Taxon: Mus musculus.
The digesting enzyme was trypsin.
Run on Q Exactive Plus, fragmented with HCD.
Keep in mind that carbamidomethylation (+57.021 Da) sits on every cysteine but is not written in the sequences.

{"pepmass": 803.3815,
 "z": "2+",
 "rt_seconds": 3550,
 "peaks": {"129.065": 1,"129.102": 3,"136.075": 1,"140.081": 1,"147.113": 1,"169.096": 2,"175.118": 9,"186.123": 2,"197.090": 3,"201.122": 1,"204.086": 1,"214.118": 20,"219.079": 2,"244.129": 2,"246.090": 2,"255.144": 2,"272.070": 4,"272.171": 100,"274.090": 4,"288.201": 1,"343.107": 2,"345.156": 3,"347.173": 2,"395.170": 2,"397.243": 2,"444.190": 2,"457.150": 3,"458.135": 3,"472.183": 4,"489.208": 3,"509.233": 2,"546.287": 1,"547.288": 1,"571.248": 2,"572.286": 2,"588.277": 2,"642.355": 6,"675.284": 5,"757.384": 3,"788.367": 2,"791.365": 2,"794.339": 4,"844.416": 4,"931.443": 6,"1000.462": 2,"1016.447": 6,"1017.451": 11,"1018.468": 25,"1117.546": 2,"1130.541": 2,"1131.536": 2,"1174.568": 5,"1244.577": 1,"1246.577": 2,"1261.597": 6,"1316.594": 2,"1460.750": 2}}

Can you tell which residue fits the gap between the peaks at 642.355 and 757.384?
The interval measures 115.029 and matches asparagine (N) with deamidation, residue mass 115.027.

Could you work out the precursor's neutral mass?
That works out to 1604.748 Da: (m/z − 1.00728) × 2.

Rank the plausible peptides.
VNMSGVSSSN(+0.98)GVVDPR
Confidence: 99%

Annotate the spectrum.
y1 175.12 | y2 272.17 | y6 642.36 | y7 757.38 | y8 844.42 | y9 931.44 | y10 1018.47 | y11 1117.55 | y12 1174.57 | y13 1261.60 | b2 214.12 | b3 345.16 | b5 489.21 | b6 588.28 | y2-NH3 255.14 | y10-H2O 1000.46 | y13-NH3 1244.58 | b2-NH3 197.09 | b5-NH3 472.18 | b6-NH3 571.25 | a2 186.12 | int MS 219.08 | int SGV 244.13 | int NM 246.09

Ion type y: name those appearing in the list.
y1, y2, y6, y7, y8, y9, y10, y11, y12 and y13.

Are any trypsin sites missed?
None.

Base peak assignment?
The peak at m/z 272.171 is assigned to y2, which represents the last 2 residues (PR), charge 1+.